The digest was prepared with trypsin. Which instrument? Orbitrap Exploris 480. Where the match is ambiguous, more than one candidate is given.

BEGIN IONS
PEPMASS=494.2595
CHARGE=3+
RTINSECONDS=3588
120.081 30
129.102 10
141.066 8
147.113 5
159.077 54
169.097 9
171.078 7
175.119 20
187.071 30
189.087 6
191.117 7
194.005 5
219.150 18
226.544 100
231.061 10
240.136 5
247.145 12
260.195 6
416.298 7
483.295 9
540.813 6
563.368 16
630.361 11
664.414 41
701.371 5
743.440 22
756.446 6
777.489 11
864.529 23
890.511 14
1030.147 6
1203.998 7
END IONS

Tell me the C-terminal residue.
The residue is arginine (R).

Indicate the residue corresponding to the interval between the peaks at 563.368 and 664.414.
Peak-to-peak difference 101.046; matches threonine (T), residue mass 101.048.

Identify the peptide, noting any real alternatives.
DAVDDTSLTFLKR
Assignment confidence: very strong

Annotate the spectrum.
mz,ion
175.119,y1
416.298,y3
563.368,y4
664.414,y5
864.529,y7
483.295,y8++
540.813,y9++
187.071,b2
159.077,a2
171.078,TS-H2O internal
189.087,TS internal
231.061,DD internal
120.081,imm(F)

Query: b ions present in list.
b2.